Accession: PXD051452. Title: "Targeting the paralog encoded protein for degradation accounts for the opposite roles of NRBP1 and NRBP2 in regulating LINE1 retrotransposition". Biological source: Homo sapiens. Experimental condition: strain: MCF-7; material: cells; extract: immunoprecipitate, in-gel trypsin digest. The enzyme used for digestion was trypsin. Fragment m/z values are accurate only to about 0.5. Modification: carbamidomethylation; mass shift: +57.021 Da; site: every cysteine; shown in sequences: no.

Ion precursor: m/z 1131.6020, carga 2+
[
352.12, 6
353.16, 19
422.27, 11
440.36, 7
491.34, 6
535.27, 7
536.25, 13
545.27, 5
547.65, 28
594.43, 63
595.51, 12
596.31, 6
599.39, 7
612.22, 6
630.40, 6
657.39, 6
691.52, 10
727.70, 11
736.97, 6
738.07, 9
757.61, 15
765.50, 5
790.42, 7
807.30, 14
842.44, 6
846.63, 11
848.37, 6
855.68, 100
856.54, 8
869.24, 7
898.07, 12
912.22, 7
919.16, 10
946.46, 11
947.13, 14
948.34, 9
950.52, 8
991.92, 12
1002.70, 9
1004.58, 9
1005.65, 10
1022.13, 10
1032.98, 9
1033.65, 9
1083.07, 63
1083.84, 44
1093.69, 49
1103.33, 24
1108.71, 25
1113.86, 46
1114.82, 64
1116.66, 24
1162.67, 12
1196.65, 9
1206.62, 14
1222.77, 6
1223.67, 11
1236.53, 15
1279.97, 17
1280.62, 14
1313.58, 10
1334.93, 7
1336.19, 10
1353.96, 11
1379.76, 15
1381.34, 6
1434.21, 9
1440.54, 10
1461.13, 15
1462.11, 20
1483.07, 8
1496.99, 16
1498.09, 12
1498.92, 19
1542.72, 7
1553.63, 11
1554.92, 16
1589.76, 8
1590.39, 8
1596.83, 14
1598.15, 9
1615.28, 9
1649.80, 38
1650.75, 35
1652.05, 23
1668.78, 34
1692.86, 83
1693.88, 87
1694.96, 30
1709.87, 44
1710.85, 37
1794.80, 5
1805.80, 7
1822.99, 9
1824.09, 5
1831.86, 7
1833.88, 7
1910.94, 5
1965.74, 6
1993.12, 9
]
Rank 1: [Delta:H(2)C(2)]-AAIASIPVGSFEAGASGRPGPAPR, probability 0.35; other, probability 0.65
Neutral mass: 2261.189 Da
Fragment assignments:
- 353.16: b4+
- 422.27: b5-H2O+ or y4-H2O+
- 535.27: b6-H2O+
- 594.43: y6+
- 595.51: y6+ isotope
- 757.61: y16++
- 790.42: y8-NH3+
- 807.30: y8+ or y17++
- 846.63: y18-H2O++
- 855.68: y18++
- 1004.58: y11-H2O+
- 1083.07: y23++
- 1093.69: y12+
- 1668.78: b18+
- 1692.86: y18-NH3+
- 1693.88: y18-NH3+ isotope
- 1709.87: y18+
- 1710.85: y18+ isotope
- 1822.99: y19+ or b20+